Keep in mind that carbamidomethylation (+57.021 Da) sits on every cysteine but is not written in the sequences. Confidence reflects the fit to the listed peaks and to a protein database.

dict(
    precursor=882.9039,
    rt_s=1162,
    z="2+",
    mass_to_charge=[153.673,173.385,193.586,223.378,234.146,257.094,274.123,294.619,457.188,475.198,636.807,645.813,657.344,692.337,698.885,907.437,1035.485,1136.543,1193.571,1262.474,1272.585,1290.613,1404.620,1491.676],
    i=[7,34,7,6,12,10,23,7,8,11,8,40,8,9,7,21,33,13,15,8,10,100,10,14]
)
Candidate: ICSNPGTGASQCGAGISK
Confidence: high
Formula: C69H117N23O27S2
Backbone bonds with an ion: 8 of 17
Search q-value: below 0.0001
From protein: Bacterial extracellular solute-binding protein (FEAC_02050, A0A0D8FX36)
Residues: 423-440
Species: Ferrimicrobium acidiphilum
Peptide ends: one end was not made by the enzyme
Order taken from the database: I1-C2, S3-N4, G8-A9, S10-Q11, C12-I16, S17-K18
Assignments: y2 234.15, y7 692.34, y9 907.44, y11 1035.49, y12 1136.54, y13 1193.57, y14 1290.61, y14(2+) 645.81, y16 1491.68, b2 274.12, b4 475.20, y14-18 1272.59, y14-18(2+) 636.81, b4-18 457.19

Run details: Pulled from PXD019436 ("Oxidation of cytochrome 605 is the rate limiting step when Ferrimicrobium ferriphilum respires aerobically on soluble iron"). The sample under study is from Ferrimicrobium acidiphilum DSM 19497. Cleaved with trypsin. Data were collected with HCD fragmentation on Orbitrap Fusion.